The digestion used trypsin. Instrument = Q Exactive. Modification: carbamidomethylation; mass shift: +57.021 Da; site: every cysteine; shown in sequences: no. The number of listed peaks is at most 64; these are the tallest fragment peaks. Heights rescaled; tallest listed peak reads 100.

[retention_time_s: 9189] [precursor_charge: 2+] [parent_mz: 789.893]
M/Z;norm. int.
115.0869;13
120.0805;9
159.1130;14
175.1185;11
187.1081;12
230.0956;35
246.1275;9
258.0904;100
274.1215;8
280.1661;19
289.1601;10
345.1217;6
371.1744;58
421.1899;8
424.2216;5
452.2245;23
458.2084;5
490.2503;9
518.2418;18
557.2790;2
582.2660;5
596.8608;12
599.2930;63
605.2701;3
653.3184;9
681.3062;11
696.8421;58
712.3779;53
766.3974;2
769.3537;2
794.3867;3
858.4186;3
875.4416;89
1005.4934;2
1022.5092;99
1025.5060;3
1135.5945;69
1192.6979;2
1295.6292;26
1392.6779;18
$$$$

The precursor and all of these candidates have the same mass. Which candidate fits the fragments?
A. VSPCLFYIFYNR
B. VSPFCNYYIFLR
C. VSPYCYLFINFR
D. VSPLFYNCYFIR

Answer A: VSPCLFYIFYNR. b and y ion matches: 13 for A, 5 for B, 5 for C and 6 for D.

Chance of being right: 99%
Annotation:
* 120.0805 = immonium F
* 159.1130 = a(2)
* 175.1185 = y(1)
* 187.1081 = b(2)
* 230.0956 = PC-CO internal
* 246.1275 = CL-CO internal
* 258.0904 = PC internal
* 274.1215 = CL internal
* 289.1601 = y(2)
* 345.1217 = SPC internal
* 371.1744 = PCL internal
* 421.1899 = CLF internal
* 424.2216 = LFY internal
* 452.2245 = y(3)
* 458.2084 = SPCL internal
* 518.2418 = PCLF internal
* 557.2790 = b(5)
* 582.2660 = y(4)-NH3
* 599.2930 = y(4)
* 681.3062 = PCLFY internal
* 696.8421 = y(10)^2
* 712.3779 = y(5)
* 794.3867 = PCLFYI internal
* 858.4186 = y(6)-NH3
* 875.4416 = y(6)
* 1022.5092 = y(7)
* 1135.5945 = y(8)
* 1295.6292 = y(9)
* 1392.6779 = y(10)